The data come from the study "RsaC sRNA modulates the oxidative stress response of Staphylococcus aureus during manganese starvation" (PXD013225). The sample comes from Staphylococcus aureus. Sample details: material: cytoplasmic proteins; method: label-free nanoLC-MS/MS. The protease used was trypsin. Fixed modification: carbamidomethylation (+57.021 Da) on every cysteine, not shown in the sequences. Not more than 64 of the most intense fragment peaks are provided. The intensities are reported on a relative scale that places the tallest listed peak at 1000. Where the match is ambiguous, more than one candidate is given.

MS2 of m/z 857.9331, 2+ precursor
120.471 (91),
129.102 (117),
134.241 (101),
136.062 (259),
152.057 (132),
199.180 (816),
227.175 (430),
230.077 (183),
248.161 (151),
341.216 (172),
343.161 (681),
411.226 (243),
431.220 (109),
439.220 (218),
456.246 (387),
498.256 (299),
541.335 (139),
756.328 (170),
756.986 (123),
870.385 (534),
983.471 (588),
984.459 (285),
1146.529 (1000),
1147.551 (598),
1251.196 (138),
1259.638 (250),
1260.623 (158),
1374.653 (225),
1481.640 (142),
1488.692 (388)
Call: LLNDLYLNEESYTK (prob. 99%)
Modifications: none; Formula: C77H119N17O27; Precursor error: +3.2 ppm; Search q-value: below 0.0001; Order not shown by the fragments: T13-K14
Interpreted peaks:
120.471 (91) (unassigned),
129.102 (117) (y1-H2O),
134.241 (101) (unassigned),
136.062 (259) (unassigned),
152.057 (132) (unassigned),
199.180 (816) (a2),
227.175 (430) (b2),
230.077 (183) (int(ND)),
248.161 (151) (y2),
341.216 (172) (b3),
343.161 (681) (int(LND)),
411.226 (243) (y3),
431.220 (109) (unassigned),
439.220 (218) (b4-NH3),
456.246 (387) (b4),
498.256 (299) (y4),
541.335 (139) (unassigned),
756.328 (170) (y6),
756.986 (123) (unassigned),
870.385 (534) (y7),
983.471 (588) (y8),
984.459 (285) (unassigned),
1146.529 (1000) (y9),
1147.551 (598) (unassigned),
1251.196 (138) (unassigned),
1259.638 (250) (y10),
1260.623 (158) (unassigned),
1374.653 (225) (y11),
1481.640 (142) (unassigned),
1488.692 (388) (y12)